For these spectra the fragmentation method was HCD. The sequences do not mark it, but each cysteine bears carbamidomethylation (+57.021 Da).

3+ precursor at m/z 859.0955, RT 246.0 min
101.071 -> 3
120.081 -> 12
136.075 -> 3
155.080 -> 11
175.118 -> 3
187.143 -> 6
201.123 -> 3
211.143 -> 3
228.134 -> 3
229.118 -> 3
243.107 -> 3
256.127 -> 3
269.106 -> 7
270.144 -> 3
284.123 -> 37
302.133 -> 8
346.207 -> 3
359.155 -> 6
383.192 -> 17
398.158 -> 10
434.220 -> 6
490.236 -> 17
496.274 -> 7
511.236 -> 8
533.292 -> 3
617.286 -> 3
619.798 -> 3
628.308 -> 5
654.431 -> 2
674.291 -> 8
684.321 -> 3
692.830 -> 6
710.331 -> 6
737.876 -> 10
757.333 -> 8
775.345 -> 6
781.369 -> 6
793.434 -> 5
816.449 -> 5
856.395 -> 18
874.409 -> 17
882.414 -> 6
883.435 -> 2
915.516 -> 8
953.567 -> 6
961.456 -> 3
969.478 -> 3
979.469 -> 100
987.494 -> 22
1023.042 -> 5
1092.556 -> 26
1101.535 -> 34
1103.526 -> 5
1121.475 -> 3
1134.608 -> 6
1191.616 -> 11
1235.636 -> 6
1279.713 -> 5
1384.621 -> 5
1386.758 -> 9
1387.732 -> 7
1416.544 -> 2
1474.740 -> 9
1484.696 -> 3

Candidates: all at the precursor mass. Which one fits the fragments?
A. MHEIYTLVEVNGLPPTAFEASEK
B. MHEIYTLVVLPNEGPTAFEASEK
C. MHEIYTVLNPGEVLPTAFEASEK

Answer: C, MHEIYTVLNPGEVLPTAFEASEK.

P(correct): 0.99
Explained peaks:
- 434.220: y4
- 710.331: y6
- 781.369: y7
- 882.414: y8
- 979.469: y9
- 490.236: y9²⁺
- 1092.556: y10
- 1191.616: y11
- 1474.740: y14
- 737.876: y14²⁺
- 269.106: b2
- 511.236: b4
- 674.291: b5
- 775.345: b6
- 874.409: b7
- 987.494: b8
- 1101.535: b9
- 628.308: b11²⁺
- 692.830: b12²⁺
- 961.456: y9-H2O
- 757.333: b6-H2O
- 856.395: b7-H2O
- 969.478: b8-H2O
- 619.798: b11-NH3²⁺
- 684.321: b12-NH3²⁺
- 155.080: int(PG)
- 201.123: int(TV)
- 211.143: int(LP)
- 228.134: int(LN)
- 229.118: int(EV)
- 270.144: int(PTA)
- 284.123: int(PGE)
- 383.192: int(PGEV)
- 496.274: int(PGEVL)
- 120.081: immonium F
- 136.075: immonium Y